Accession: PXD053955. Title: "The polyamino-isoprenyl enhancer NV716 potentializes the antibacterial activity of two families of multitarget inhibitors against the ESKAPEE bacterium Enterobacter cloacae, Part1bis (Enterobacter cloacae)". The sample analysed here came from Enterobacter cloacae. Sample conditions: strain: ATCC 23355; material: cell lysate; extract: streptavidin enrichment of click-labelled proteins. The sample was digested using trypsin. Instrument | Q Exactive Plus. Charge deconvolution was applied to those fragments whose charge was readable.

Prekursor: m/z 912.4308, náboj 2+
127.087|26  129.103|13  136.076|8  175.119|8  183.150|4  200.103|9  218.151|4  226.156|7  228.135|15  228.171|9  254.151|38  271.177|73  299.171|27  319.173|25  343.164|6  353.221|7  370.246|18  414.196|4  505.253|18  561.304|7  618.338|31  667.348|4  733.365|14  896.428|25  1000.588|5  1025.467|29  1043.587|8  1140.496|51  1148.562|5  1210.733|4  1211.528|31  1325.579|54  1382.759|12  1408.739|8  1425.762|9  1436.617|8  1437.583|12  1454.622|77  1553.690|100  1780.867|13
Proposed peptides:
* VK[Carbamyl]VENADEYDLWGSR | moderate
* [Carbamyl]-VKVENADEYDLWGSR | very low
The peaks do not settle the modification site.
Source protein: Ribosomal protein uS12 methylthiotransferase RimO (rimO, A0AAW6S2L1)
Neutral mass: 1822.847 Da
Peaks accounted for for the leading candidate:
imm Y	136.076
y1	175.119
b2-NH3	254.151
b2	271.177
y3	319.173
int(VEN)	343.164
b3-NH3	353.221
b3	370.246
int(VENA)	414.196
y4	505.253
y5	618.338
b6-NH3	667.348
y6	733.365
y7	896.428
y8	1025.467
y9	1140.496
y10	1211.528
y11	1325.579
y12-H2O	1436.617
y12-NH3	1437.583
y12	1454.622
y13	1553.690